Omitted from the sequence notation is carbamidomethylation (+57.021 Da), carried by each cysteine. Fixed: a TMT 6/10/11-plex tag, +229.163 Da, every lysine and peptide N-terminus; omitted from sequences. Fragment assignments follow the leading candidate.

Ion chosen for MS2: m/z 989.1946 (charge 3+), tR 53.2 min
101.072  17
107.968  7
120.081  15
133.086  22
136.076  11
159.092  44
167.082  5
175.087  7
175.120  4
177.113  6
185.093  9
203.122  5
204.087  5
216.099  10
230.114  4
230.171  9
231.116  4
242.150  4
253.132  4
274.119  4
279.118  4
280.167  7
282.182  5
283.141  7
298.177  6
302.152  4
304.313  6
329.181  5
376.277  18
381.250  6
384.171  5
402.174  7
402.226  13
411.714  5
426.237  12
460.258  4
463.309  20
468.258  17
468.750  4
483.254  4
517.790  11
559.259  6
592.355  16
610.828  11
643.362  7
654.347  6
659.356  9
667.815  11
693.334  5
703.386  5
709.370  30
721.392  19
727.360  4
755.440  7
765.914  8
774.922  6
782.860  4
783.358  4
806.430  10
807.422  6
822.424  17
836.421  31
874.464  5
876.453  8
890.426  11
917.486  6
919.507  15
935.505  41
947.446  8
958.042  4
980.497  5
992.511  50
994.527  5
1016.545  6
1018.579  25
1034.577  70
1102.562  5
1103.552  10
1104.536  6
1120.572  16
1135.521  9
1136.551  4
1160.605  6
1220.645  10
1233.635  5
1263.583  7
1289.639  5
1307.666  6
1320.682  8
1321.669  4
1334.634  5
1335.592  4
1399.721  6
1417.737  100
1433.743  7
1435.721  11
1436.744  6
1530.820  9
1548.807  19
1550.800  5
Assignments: none
Possible sequences: unidentified

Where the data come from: The analysed material came from Rattus norvegicus. Sample details: material: adenohypophysis; multiplexed conditions: negative control and GnRH (gonadorelin) treated. The digesting enzyme was trypsin. The instrument was Q Exactive HF, and the fragmentation method was HCD.